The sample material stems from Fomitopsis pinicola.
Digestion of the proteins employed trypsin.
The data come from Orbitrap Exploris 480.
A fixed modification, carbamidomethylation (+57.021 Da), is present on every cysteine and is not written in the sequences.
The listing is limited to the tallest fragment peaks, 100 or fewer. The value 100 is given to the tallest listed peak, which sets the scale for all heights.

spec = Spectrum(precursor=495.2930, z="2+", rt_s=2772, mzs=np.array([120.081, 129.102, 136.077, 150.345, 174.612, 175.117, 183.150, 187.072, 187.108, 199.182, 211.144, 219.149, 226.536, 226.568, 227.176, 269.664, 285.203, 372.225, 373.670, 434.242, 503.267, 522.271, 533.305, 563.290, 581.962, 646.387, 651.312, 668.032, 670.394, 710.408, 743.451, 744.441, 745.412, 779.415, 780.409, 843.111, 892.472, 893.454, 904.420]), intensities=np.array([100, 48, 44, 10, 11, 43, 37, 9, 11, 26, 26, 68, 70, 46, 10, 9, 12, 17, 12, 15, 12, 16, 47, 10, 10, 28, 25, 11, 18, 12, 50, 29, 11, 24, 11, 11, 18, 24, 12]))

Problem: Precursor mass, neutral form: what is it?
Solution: 988.571 Da, found by subtracting 1.00728 from the m/z and multiplying the difference by 2.

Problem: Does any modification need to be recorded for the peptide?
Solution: None to report.

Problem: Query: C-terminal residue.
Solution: Arginine, R.

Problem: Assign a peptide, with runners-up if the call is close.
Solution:
* FVPLVSTAR - secure, 99%

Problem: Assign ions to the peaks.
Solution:
* 175.117 = y(1) +R
* 434.242 = y(4) +STA
* 533.305 = y(5) +V
* 646.387 = y(6) +L
* 743.451 = y(7) +P
* 372.225 = y(7)++
* 744.441 = b(7)
* 219.149 = a(2)
* 120.081 = imm(F)